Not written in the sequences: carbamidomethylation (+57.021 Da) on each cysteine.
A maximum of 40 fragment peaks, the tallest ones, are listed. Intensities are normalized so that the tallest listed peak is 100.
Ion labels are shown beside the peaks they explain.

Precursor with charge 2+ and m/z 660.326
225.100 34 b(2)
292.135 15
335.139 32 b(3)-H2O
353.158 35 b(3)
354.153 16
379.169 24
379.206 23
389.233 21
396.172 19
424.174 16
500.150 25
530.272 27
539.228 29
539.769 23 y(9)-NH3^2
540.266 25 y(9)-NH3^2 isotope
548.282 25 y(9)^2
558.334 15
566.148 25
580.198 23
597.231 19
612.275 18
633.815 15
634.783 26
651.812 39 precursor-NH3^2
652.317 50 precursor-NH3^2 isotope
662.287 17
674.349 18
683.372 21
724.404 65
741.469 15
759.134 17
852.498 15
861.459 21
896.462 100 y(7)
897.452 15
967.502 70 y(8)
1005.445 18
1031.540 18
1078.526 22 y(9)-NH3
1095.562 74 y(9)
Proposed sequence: SHQAGDHWLIR
Assignment confidence: 45%

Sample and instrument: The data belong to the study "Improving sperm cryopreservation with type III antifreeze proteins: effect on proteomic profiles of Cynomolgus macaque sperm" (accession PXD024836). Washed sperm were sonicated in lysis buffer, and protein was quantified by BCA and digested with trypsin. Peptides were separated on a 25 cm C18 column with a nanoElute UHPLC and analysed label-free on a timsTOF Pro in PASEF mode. Sample conditions: organism: Macaca fascicularis; material: sperm. Peptides were generated by digestion with trypsin. Tandem mass spectra were obtained on timsTOF Pro.